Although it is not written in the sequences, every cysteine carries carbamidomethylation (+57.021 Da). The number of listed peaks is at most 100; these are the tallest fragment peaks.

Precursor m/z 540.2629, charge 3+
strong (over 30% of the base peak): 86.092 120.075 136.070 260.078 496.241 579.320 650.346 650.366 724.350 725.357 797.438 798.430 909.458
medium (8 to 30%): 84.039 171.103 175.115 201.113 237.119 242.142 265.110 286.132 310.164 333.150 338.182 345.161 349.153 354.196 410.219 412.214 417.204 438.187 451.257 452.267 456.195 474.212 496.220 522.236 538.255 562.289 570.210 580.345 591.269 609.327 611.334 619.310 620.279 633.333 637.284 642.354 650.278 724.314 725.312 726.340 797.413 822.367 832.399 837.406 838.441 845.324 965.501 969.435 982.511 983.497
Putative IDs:
#1 SGDITYGQFAQLYR (prob. 90%)
Calculated mass: 1617.7787 Da; Explained intensity: 27%; Cleavages seen: 6 of 13; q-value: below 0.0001; Source protein: 1-phosphatidylinositol 4,5-bisphosphate phosphodiesterase gamma-1 (PLCG1, P19174); Species: Homo sapiens; Observed mass: 1617.767 Da
Ion assignments:
579.320  y(4)
650.366  y(5)
797.438  y(6)
562.289  y(4)-NH3
969.435  b(9)
338.182  y(2)
474.212  b(5)
637.284  b(6)
349.153  internal YGQ
633.333  y(5)-NH3
822.367  b(8)
496.220  internal YGQF
965.501  y(8)-NH3
982.511  y(8)

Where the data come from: The sample material stems from Homo sapiens. Sample details: strain: induced pluripotent stem cell line 606A1, passage 46; material: cell lysate. Enzyme used for proteolysis: trypsin. Instrument for these spectra: TripleTOF 5600.